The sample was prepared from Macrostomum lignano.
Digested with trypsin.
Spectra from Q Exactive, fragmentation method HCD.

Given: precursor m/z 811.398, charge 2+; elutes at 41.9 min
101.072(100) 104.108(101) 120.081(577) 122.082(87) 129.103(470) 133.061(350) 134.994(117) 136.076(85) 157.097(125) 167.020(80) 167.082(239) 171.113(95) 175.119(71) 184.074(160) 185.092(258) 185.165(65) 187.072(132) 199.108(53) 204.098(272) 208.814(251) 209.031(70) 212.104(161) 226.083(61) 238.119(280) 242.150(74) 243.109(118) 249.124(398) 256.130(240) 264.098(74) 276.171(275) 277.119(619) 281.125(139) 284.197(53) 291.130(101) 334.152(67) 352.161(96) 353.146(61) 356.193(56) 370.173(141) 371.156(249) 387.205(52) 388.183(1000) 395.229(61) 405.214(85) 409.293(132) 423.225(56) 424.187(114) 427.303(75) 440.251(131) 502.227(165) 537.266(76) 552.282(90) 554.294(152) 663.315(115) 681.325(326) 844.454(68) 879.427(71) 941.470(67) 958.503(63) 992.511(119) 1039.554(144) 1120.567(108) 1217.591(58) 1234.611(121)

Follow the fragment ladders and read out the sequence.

Precursor neutral mass is 1620.781 Da (m/z 811.398, charge state 2+).

Reading the y ions from the C-terminus, with water plus a proton (19.018) as the start:
y1 133.061: +114.043 = N
y2 204.098: +71.037 = A
y3 291.130: +87.032 = S
y4 388.183: +97.053 = P
y5 502.227: +114.044 = N
y 941.470: +439.243 = a gap (residues unknown)
Last y ion to MH+: 680.32 = a gap (residues unknown)

Here is the b series, read from the N-terminus and starting from a proton (1.007):
b2 277.119: +276.112 = a gap that fits E + F (order open)
b3 424.187: +147.068 = F
b4 552.282: +128.095 = K
b5 681.325: +129.043 = E
b7 879.427: +198.102 = a gap that fits P + T (order open)
b8 992.511: +113.084 = L/I
b9 1120.567: +128.056 = Q
b10 1234.611: +114.044 = N

Putting the steps together: <gap 276.112>FKE<gap 198.102>LQNPSAN. This is not a full sequence. L is written for L/I.

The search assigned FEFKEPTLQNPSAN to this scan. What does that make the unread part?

FE weighs 276.111, for the gap of 276.112.
PT weighs 198.100, for the gap of 198.102.
The peptide's calculated mass is 1620.778 Da.

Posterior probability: 99%
Assigned peaks: y(1) at 133.061 | y(2) at 204.098 | y(3) at 291.130 | y(4) at 388.183 | y(5) at 502.227 | y(9) at 941.470 | b(2) at 277.119 | b(3) at 424.187 | b(4) at 552.282 | b(5) at 681.325 | b(7) at 879.427 | b(8) at 992.511 | b(9) at 1120.567 | b(10) at 1234.611 | y(2)-NH3 at 187.072 | y(4)-H2O at 370.173 | y(4)-NH3 at 371.156 | b(5)-H2O at 663.315 | b(10)-NH3 at 1217.591 | a(2) at 249.124 | int(PS-CO) at 157.097 | int(PS-H2O) at 167.082 | int(PT-CO) at 171.113 | int(PS) at 185.092 | int(PT) at 199.108 | int(NP) at 212.104 | int(PSA-H2O) at 238.119 | int(LQ) at 242.150 | int(QN) at 243.109 | int(PSA) at 256.130 | int(FK) at 276.171 | int(LQN) at 356.193 | int(EFK-H2O) at 387.205 | int(EFK) at 405.214 | int(PTLQ) at 440.251 | int(PTLQN) at 554.294 | imm Q at 101.072 | imm F at 120.081